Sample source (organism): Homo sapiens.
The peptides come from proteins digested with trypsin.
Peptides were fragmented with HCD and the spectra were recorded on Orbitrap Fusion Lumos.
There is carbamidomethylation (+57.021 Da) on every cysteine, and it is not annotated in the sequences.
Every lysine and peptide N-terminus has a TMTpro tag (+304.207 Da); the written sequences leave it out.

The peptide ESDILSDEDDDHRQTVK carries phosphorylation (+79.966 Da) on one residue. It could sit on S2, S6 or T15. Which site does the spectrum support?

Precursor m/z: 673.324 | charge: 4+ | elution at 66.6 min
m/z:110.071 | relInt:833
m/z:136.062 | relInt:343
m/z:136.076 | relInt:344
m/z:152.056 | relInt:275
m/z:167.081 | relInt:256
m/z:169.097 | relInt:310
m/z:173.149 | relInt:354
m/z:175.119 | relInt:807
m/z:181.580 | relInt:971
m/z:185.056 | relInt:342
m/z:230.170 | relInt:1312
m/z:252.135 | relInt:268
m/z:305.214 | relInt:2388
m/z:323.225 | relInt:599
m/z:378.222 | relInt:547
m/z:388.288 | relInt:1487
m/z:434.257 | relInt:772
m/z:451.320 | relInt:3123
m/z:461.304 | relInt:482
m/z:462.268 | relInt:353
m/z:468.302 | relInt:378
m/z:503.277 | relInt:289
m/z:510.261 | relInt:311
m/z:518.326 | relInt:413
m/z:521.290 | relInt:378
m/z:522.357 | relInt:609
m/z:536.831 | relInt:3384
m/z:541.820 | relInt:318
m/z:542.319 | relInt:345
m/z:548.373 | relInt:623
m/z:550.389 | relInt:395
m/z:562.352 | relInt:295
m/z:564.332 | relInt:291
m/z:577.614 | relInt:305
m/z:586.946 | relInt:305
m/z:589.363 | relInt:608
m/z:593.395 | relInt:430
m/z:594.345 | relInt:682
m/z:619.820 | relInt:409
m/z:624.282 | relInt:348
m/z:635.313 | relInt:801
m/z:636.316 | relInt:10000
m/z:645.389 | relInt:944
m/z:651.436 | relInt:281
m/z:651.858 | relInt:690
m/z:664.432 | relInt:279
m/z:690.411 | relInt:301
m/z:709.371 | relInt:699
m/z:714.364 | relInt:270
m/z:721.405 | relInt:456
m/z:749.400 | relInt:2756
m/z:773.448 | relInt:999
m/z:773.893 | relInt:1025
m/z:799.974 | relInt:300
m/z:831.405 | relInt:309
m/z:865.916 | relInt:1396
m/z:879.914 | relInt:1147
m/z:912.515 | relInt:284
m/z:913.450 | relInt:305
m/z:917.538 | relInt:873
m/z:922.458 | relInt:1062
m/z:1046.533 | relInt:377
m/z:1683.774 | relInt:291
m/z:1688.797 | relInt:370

Ion evidence (b2 at 521.290, b3 at 636.316 and b4 at 749.400) fits S6, not S2. It is S6, and not T15, that fits y6++ at 536.831, y9++ at 709.371 and y10++ at 773.893. S6 is the modified position, so the peptide reads ESDILS[Phospho]DEDDDHRQTVK.

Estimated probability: 99%
Identified fragments: 451.320 is y1; 550.389 is y2; 651.436 is y3; 468.302 is y5++; 536.831 is y6++; 594.345 is y7++; 651.858 is y8++; 709.371 is y9++; 773.893 is y10++; 831.405 is y11++; 434.257 is b1; 521.290 is b2; 636.316 is b3; 749.400 is b4; 865.916 is y12-H3PO4++; 922.458 is y13-H3PO4++; 503.277 is b2-H2O; 1046.533 is b7-H3PO4; 721.405 is a4; 110.071 is imm H; 305.214 is cleaved tag